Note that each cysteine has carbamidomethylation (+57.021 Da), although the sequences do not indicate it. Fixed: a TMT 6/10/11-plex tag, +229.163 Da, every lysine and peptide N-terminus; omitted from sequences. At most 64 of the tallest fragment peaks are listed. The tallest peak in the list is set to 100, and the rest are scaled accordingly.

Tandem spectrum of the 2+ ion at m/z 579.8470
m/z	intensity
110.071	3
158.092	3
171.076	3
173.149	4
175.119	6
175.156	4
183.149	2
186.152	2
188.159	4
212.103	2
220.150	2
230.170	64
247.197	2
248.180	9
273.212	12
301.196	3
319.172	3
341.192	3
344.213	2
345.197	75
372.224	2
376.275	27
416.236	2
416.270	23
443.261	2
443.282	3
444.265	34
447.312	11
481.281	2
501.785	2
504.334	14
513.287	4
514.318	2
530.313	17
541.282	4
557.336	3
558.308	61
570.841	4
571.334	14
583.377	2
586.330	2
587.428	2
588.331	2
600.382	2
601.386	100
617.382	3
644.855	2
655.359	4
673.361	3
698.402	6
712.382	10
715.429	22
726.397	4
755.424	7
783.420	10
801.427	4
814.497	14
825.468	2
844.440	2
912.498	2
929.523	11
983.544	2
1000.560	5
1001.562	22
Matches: {"DVNPGAK": 0.99}
Modifications: only the fixed ones
Chemical formula: C45[13C]8H89N11[15N]2O15
Monoisotopic mass: 1157.6810 Da
Share of listed intensity explained: 78%
Cleavages seen: 6 of 6
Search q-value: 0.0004
Source protein: Serine/arginine repetitive matrix protein 2 (Srrm2, Q8BTI8)
Residues: 102-108
Taxon: Mus musculus
Marked peaks: y1 376.275, y2 447.312, y3 504.334, y4 601.386, y4++ 301.196, y5 715.429, y6 814.497, b1 345.197, b2 444.265, b3 558.308, b4 655.359, b5 712.382, b6 783.420, y4-H2O 583.377, y5-NH3 698.402, b3-NH3 541.282, a2 416.270, a3 530.313, a6 755.424, p-H2O++ 570.841, p-NH3++ 571.334, internal NP 212.103, cleaved tag 230.170

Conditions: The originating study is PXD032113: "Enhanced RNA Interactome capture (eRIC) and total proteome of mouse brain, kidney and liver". In terms of species, the sample is from Mus musculus. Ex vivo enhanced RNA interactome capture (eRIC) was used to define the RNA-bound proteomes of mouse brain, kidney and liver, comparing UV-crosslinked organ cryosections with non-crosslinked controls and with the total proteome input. Organ cryosections UV-crosslinked (254 nm) or not, lysed, poly(A) RNPs captured on LNA2.T beads and RNase-eluted; SP3 digestion, TMT10plex labelling, high-pH fractionation; nano-LC C18 on Orbitrap Fusion Lumos, positive DDA. Sample conditions: strain: C57BL/6J; genotype: wild type. Digestion protease: trypsin. Note that the instrument was Orbitrap Fusion Lumos.